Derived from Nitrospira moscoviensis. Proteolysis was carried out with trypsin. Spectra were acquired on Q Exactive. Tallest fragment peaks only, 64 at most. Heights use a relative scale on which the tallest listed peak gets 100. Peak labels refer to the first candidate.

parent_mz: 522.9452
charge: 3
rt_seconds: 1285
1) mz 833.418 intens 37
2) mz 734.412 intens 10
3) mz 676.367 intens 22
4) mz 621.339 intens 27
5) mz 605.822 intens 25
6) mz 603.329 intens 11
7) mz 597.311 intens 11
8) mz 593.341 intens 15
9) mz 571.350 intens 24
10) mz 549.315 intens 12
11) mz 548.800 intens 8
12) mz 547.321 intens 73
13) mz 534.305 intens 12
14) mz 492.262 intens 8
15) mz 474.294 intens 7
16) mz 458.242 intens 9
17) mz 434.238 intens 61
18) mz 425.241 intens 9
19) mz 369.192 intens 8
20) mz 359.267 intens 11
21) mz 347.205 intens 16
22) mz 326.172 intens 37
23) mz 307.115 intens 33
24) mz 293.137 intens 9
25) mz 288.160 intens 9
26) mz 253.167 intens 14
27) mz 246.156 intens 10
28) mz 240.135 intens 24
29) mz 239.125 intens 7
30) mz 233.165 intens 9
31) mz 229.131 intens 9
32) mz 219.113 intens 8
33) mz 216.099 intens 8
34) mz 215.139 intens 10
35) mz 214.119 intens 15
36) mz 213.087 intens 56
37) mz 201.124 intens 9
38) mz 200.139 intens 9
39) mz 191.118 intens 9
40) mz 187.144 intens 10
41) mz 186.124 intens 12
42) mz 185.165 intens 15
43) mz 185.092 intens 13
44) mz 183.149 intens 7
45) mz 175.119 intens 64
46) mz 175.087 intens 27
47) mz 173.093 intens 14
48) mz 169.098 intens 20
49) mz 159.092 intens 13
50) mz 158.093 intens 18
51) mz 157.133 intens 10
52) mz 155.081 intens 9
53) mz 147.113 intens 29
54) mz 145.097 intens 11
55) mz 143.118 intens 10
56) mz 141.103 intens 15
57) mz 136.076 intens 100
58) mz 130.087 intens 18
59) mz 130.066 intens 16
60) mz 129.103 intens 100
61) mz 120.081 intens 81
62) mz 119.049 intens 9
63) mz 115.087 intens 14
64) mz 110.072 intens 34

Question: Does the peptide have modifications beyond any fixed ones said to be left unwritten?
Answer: Nope.

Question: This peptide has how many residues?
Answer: 13 residues long.

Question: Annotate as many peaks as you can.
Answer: 147.11 y1 +K | 359.27 y3 +LV | 474.29 y4 +D | 571.35 y5 +P | 734.41 y6 +Y | 186.12 b3++ +IRT | 534.31 b4 +Y | 621.34 b5 +S | 833.42 b7 +PD | 129.10 y1-H2O | 130.09 y1-NH3 | 253.17 b2-NH3 | 603.33 b5-H2O | 593.34 a5 | 326.17 internal PDL | 425.24 internal PDLV | 136.08 Y immonium

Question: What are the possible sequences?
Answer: IRTYSPDYPDLVK (confidence 0.99)

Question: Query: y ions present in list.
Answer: y1, y3, y4, y5 and y6.

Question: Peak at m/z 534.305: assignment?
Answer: The identity of the m/z 534.305 peak is b4: the first 4 residues (IRTY), charge 1+.

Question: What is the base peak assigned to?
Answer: The peak at m/z 136.076 is the ion Y immonium, which here means the immonium ion of tyrosine.

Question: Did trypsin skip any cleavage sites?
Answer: The sequence shows 1: after R2.